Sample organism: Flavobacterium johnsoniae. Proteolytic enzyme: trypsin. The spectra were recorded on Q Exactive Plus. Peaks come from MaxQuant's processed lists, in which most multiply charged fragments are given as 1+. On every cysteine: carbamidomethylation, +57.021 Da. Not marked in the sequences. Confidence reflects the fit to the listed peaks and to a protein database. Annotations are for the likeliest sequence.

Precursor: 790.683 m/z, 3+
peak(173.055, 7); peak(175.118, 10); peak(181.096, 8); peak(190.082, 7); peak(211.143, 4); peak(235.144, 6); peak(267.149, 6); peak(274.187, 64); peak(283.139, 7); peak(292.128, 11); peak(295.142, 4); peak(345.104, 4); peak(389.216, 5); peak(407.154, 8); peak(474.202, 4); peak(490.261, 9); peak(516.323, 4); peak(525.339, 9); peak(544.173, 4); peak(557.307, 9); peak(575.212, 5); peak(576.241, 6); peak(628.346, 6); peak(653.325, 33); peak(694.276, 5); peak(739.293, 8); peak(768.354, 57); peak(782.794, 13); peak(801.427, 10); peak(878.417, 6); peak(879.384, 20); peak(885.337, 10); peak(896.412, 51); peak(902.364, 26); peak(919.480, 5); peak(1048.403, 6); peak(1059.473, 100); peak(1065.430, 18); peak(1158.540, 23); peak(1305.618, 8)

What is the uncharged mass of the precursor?
With 1.00728 as the proton mass, (m/z − 1.00728) × 3 = 2369.027 Da.

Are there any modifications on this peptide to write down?
No, there is none to report.

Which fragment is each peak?
y1 175.118
y2 274.187
internal-YQ 292.128
y3 389.216
internal-NEY 407.154
internal-YYF 474.202
y4 490.261
b5 576.241
y5 653.325
y6 768.354
y7-NH3 879.384
b7-NH3 885.337
y7 896.412
b7 902.364
b8-NH3 1048.403
y8 1059.473
b8 1065.430
y9 1158.540
y10 1305.618

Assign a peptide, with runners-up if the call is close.
FQGNEYYYFVYQDYTDVR, probability 99%

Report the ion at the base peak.
m/z 1059.473 represents y8, namely the last 8 residues (YQDYTDVR), charge 1+.

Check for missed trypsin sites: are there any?
It has none.